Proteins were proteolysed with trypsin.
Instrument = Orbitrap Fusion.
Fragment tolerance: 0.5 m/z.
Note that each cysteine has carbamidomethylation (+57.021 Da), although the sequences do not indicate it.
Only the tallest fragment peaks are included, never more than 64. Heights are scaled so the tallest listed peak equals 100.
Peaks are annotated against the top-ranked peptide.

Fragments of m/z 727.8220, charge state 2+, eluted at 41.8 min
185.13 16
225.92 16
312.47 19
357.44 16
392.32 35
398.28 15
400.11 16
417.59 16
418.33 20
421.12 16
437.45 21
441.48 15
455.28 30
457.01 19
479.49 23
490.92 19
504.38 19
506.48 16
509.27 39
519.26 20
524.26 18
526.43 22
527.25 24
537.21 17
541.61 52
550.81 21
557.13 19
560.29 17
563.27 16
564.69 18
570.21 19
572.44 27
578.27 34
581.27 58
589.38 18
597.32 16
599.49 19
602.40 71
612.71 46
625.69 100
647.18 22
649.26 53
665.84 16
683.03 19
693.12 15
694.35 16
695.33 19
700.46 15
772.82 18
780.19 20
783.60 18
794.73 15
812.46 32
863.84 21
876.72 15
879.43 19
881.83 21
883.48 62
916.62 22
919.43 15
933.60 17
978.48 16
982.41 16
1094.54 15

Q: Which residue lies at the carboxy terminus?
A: That is lysine (K).

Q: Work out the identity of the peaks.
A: 392.32 -> y3 +NMK | 578.27 -> y4 +W | 649.26 -> y5 +A | 812.46 -> y6 +Y | 883.48 -> y7 +A | 982.41 -> y8 +V | 572.44 -> b6 | 560.29 -> y4-H2O | 398.28 -> b4-H2O | 455.28 -> b5-H2O

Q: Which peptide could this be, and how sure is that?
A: EGDNGVAYAWNMK (high)

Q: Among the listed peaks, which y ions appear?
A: y3, y4, y5, y6, y7 and y8.

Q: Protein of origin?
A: (thale cress) hypothetical protein (AT9943_LOCUS11431, A0A7G2EML3), residues 381 to 393 (shared; other genes: 4).